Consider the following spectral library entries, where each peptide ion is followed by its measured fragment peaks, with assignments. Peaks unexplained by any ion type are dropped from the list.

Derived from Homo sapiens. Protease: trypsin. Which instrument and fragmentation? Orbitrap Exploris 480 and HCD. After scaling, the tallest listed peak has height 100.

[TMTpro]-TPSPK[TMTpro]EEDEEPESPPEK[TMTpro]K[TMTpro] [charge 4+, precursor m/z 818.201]
305.215 (int. 80) "intact tag"
314.134 (int. 11) "int. PES"
378.268 (int. 20) "a1"
406.262 (int. 100) "b1"
451.320 (int. 92) "y1"
562.350 (int. 12) "a3"
590.347 (int. 40) "b3"
603.889 (int. 69) "y5^2"
647.401 (int. 13) "y6^2"
689.390 (int. 21) "b7^2"
746.910 (int. 17) "b8^2"
760.453 (int. 23) "y8^2"
811.428 (int. 11) "b9^2"
875.954 (int. 24) "b10^2"
883.617 (int. 10) "y2"
903.478 (int. 21) "int. PK[TMTpro]EED"
955.512 (int. 10) "y17^3"
989.000 (int. 13) "b12^2"
1109.716 (int. 34) "y4"
1206.772 (int. 39) "y5"
1359.767 (int. 13) "b7-18"
1519.890 (int. 12) "y8"
Confidence: 0.99

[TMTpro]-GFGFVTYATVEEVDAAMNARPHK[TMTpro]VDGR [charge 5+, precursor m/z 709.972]
120.081 (int. 59) "Imm-F"
136.076 (int. 100) "Imm-Y"
173.092 (int. 8) "int. AT"
173.128 (int. 34) "int. VT-28"
175.119 (int. 6) "y1"
183.113 (int. 14) "int. VT-18"
201.123 (int. 23) "int. VT"
207.113 (int. 7) "int. YA-28"
229.118 (int. 9) "int. VE"
231.097 (int. 6) "int. EE-28"
232.140 (int. 79) "y2"
235.108 (int. 7) "int. YA"
237.123 (int. 28) "int. TY-28"
241.082 (int. 4) "int. EE-18"
259.092 (int. 9) "int. EE"
265.118 (int. 12) "int. TY"
305.214 (int. 4) "intact tag"
318.145 (int. 9) "int. TYA-18"
336.155 (int. 8) "int. TYA"
358.161 (int. 4) "int. VEE"
362.236 (int. 6) "b1"
509.304 (int. 9) "b2"
556.827 (int. 5) "y7^2"
566.325 (int. 56) "b3"
576.319 (int. 11) "y13^3"
647.685 (int. 5) "y15^3"
670.396 (int. 4) "y9^2"
685.399 (int. 22) "a4"
690.699 (int. 6) "y16^3"
713.394 (int. 94) "b4"
733.713 (int. 11) "y17^3"
766.736 (int. 5) "y18^3"
784.467 (int. 5) "a5"
800.418 (int. 5) "y19^3"
812.462 (int. 32) "b5"
828.457 (int. 6) "y12^2"
855.463 (int. 6) "y13-17^2"
863.975 (int. 21) "y13^2"
895.499 (int. 29) "b6-18"
912.977 (int. 5) "y14-17^2"
913.513 (int. 23) "b6"
921.489 (int. 18) "y14^2"
971.024 (int. 12) "y15^2"
1027.036 (int. 5) "y16-17^2"
1035.545 (int. 14) "y16^2"
1091.060 (int. 5) "y17-18^2"
1091.556 (int. 8) "y17-17^2"
1100.066 (int. 18) "y17^2"
1112.649 (int. 7) "y7"
1149.598 (int. 7) "y18^2"
Confidence: 0.99

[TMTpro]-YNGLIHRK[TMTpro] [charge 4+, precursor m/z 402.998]
110.071 (int. 83) "Imm-H"
112.087 (int. 10) "Imm-R-17"
136.076 (int. 100) "Imm-Y"
304.213 (int. 6) "y2^2"
305.214 (int. 75) "intact tag"
364.230 (int. 4) "y3-17^2"
372.744 (int. 7) "y3^2"
429.286 (int. 12) "y4^2"
440.282 (int. 10) "a1"
451.320 (int. 20) "y1"
468.277 (int. 11) "b1"
485.828 (int. 4) "y5^2"
505.824 (int. 3) "y6-17^2"
514.339 (int. 23) "y6^2"
639.340 (int. 4) "b3"
Confidence: 0.99

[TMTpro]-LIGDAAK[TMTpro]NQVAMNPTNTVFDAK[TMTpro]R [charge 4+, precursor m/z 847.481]
120.081 (int. 22) "Imm-F"
175.119 (int. 97) "y1"
243.109 (int. 20) "int. NQ"
305.215 (int. 65) "intact tag"
313.150 (int. 10) "int. NPT"
339.733 (int. 47) "y3^2"
390.304 (int. 33) "a1"
418.299 (int. 100) "b1"
531.383 (int. 48) "b2"
639.408 (int. 39) "b7^2"
678.459 (int. 72) "y3"
696.431 (int. 25) "b8^2"
703.431 (int. 73) "b4"
726.910 (int. 43) "y10^2"
760.458 (int. 45) "b9^2"
774.468 (int. 32) "b5"
776.455 (int. 14) "y4-17"
783.932 (int. 12) "y11^2"
793.487 (int. 13) "y4"
809.993 (int. 25) "b10^2"
845.508 (int. 82) "b6"
884.969 (int. 13) "y13^2"
923.528 (int. 14) "y5-17"
940.554 (int. 26) "y5"
968.052 (int. 13) "b13^2"
1039.621 (int. 13) "y6"
1140.672 (int. 18) "y7"
1254.718 (int. 23) "y8"
1355.765 (int. 23) "y9"
1435.792 (int. 15) "y10-17"
1452.815 (int. 85) "y10"
1566.863 (int. 29) "y11"
1697.894 (int. 24) "y12"
1768.934 (int. 27) "y13"
Confidence: 0.99

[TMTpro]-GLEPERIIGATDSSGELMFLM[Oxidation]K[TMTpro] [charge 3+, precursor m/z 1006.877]
120.081 (int. 25) "Imm-F"
245.132 (int. 7) "int. LM"
305.215 (int. 33) "intact tag"
362.236 (int. 14) "b1"
451.320 (int. 47) "y1"
475.319 (int. 16) "b2"
493.783 (int. 12) "b6^2"
534.358 (int. 52) "y2-64"
576.367 (int. 8) "a3"
598.356 (int. 30) "y2"
604.362 (int. 41) "b3"
647.442 (int. 27) "y3-64"
711.441 (int. 11) "y3"
778.933 (int. 40) "b12^2"
794.510 (int. 25) "y4-64"
822.453 (int. 7) "b13^2"
858.506 (int. 9) "y4"
894.479 (int. 16) "b15^2"
925.549 (int. 9) "y5-64"
958.997 (int. 100) "b16^2"
989.550 (int. 9) "y5"
1015.538 (int. 41) "b17^2"
1081.060 (int. 37) "b18^2"
1082.618 (int. 12) "b7-17"
1154.595 (int. 13) "b19^2"
1556.866 (int. 17) "b12"
1916.991 (int. 17) "b16"
Confidence: 0.99

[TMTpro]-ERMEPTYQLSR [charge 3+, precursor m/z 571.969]
112.087 (int. 23) "Imm-R-17"
136.076 (int. 56) "Imm-Y"
158.092 (int. 18) "y1-17"
175.119 (int. 100) "y1"
245.125 (int. 10) "y2-17"
262.151 (int. 8) "y2"
305.215 (int. 31) "intact tag"
425.723 (int. 7) "b4^2"
524.773 (int. 8) "b6^2"
666.360 (int. 10) "y5"
864.457 (int. 42) "y7"
1124.541 (int. 12) "y9"
Confidence: 0.99